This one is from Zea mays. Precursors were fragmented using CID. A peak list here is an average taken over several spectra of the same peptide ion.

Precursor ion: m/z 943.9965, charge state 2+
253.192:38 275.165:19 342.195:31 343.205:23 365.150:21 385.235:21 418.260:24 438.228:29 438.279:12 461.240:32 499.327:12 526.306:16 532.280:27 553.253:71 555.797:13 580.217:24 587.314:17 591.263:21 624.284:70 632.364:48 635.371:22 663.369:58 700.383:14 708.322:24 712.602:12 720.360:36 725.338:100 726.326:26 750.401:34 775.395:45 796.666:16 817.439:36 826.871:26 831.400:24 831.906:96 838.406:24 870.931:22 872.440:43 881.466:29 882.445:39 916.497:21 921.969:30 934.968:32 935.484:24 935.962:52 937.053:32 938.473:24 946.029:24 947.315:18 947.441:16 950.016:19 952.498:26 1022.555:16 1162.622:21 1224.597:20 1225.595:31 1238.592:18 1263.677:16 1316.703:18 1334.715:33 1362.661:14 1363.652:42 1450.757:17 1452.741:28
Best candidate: IIDAIHSGELLTAN(deam)YQK
Confidence: 0.95
Other contenders: n/a
Modified residues: deamidation on N14
Molecular formula: C84H135N21O28
Matched intensity: 36%
Bond coverage: 11 of 16
Protein match: Phosphoenolpyruvate carboxykinase (ATP) (Q9SLZ0)
Protein positions: 578-594
Fragment assignments:
253.192 38 unassigned
275.165 19 y2
342.195 31 b3
343.205 23 unassigned
365.150 21 unassigned
385.235 21 unassigned
418.260 24 unassigned
438.228 29 y3
438.279 12 unassigned
461.240 32 unassigned
499.327 12 unassigned
526.306 16 b5
532.280 27 unassigned
553.253 71 y4
555.797 13 unassigned
580.217 24 unassigned
587.314 17 unassigned
591.263 21 unassigned
624.284 70 y5
632.364 48 unassigned
635.371 22 a6
663.369 58 b6
700.383 14 unassigned
708.322 24 y6-NH3
712.602 12 unassigned
720.360 36 unassigned
725.338 100 y6
726.326 26 unassigned
750.401 34 b7
775.395 45 unassigned
796.666 16 unassigned
817.439 36 unassigned
826.871 26 unassigned
831.400 24 unassigned
831.906 96 unassigned
838.406 24 y7
870.931 22 b16^2
872.440 43 unassigned
881.466 29 unassigned
882.445 39 unassigned
916.497 21 unassigned
921.969 30 unassigned
934.968 32 p-H2O^2
935.484 24 p-NH3^2
935.962 52 unassigned
937.053 32 unassigned
938.473 24 unassigned
946.029 24 unassigned
947.315 18 unassigned
947.441 16 unassigned
950.016 19 unassigned
952.498 26 unassigned
1022.555 16 unassigned
1162.622 21 b11
1224.597 20 y11
1225.595 31 unassigned
1238.592 18 unassigned
1263.677 16 b12
1316.703 18 b13-H2O
1334.715 33 b13
1362.661 14 unassigned
1363.652 42 unassigned
1450.757 17 unassigned
1452.741 28 unassigned